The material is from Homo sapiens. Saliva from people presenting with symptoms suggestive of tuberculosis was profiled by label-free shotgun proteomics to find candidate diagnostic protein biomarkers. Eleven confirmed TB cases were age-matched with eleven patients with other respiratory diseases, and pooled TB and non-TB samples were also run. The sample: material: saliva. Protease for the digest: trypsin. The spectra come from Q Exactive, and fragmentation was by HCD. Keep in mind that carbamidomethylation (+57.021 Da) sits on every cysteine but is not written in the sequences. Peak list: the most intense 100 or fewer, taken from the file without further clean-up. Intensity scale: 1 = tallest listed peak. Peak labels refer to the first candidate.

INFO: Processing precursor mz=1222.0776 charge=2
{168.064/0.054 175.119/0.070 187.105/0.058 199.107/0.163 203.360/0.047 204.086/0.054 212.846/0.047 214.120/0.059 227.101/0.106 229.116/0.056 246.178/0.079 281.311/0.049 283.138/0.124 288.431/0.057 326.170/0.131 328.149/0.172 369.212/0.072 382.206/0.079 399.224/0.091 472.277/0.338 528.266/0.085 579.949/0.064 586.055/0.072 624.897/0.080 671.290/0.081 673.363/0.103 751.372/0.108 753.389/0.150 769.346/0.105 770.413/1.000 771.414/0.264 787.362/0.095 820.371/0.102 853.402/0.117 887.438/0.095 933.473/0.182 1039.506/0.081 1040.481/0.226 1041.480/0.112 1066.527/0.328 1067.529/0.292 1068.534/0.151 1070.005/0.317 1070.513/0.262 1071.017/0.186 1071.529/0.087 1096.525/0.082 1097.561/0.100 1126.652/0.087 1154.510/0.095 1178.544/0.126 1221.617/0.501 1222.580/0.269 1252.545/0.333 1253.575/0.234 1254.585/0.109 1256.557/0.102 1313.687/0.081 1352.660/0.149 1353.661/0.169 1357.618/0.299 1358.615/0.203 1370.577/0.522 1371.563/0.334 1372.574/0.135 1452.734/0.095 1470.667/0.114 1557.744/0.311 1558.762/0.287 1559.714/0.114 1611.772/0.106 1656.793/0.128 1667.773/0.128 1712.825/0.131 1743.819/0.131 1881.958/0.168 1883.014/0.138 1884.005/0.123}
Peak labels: 175.119 y1 +R, 673.363 y6, 770.413 y7 +P, 933.473 y8 +Y, 1096.525 y9 +Y, 1256.557 y10 +C, 1357.618 y11 +T, 1557.744 y13 +SI, 1656.793 y14 +V, 1743.819 y15 +S, 214.120 b2 +VN, 787.362 b8, 753.389 y7-NH3, 283.138 b3-H2O, 382.206 b4-H2O, 769.346 b8-H2O, 771.414 y7 13C, 1358.615 y11 13C
Rank 1: VNSVEGNSVSITCYYPPTSVNR - almost certain, 99%
Theoretical neutral mass: 2442.1485 Da
Mass error: -3.2 ppm
Bonds covered: 11 of 21
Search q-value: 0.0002
Source protein: Polymeric immunoglobulin receptor (PIGR, P01833)
Protein positions: 28-49
Measured neutral mass: 2442.141 Da
Cleavage: one end was not made by the enzyme